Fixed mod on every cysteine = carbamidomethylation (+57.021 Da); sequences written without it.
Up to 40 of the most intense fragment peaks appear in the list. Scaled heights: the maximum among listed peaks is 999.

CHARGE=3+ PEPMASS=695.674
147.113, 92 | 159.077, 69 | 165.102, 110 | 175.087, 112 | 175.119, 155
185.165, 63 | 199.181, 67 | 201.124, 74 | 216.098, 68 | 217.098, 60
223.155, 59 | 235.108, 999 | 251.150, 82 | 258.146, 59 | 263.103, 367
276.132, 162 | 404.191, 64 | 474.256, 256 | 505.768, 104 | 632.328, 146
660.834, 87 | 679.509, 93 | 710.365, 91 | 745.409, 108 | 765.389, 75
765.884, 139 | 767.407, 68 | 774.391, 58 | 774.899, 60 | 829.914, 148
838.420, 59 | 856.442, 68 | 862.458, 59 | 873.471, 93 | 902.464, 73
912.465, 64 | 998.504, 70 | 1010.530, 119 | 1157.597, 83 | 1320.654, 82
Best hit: DFFQQVYFHQLGTPTEK, 99%
PTMs: none; Theoretical neutral mass: 2084.0003 Da; Explained intensity: 74%; Bond coverage: 12 of 16; Protein's organism: Myxococcus xanthus; Observed mass: 2084.000 Da; Stretches of unproven order: D1-F2, G12-T13, P14-E16
Annotated peaks: 235.11 is a2; 263.10 is b2; 474.26 is y4; 276.13 is internal FQ; 829.91 is y14-NH3++; 632.33 is y6; 765.88 is y13-NH3++; 1010.53 is y9; 745.41 is y7; 505.77 is y9++; 873.47 is y8; 147.11 is y1; 710.37 is y12++; 660.83 is y11++; 1157.60 is y10; 1320.65 is y11; 765.39 is y13-H2O++; 159.08 is internal GT; 856.44 is y8-NH3; 404.19 is internal FQQ; 774.90 is y13++ 13C; 838.42 is y14++; 258.15 is y2-H2O; 774.39 is y13++

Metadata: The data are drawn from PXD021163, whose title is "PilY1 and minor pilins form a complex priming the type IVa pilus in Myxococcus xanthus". Biological source: Myxococcus xanthus DK 1622. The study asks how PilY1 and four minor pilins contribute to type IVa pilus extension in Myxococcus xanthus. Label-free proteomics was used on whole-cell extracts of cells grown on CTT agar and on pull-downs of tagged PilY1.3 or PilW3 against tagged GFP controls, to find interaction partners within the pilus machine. Protease used: trypsin. Analysis was carried out on Q Exactive.